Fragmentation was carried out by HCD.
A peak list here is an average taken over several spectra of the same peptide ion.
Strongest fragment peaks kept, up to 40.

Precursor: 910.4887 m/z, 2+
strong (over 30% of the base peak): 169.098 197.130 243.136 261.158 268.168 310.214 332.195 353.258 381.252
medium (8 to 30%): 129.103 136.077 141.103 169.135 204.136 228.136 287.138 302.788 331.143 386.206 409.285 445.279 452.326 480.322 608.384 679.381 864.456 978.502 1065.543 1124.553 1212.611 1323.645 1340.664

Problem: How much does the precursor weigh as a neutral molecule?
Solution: The calculation (m/z − 1.00728) × 2 returns 1818.963 Da.

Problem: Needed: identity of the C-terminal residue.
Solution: Glycine (G)

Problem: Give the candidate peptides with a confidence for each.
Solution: APVIVQFSNGGASFIAGKG
Posterior probability: 99%

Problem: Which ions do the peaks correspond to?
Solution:
204.136,y2
261.158,y3
332.195,y4
445.279,y5
679.381,y7
864.456,y10
978.502,y11
1065.543,y12
1212.611,y13
1340.664,y14
169.098,b2
268.168,b3
381.252,b4
480.322,b5
608.384,b6
1323.645,y14-NH3
141.103,a2
353.258,a4
452.326,a5
169.135,internal PV-CO
197.130,internal PV
228.136,internal VQ
310.214,internal PVI
409.285,internal PVIV

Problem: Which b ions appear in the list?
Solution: b2, b3, b4, b5 and b6.

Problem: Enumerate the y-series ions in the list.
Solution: y2, y3, y4, y5, y7, y10, y11, y12, y13 and y14.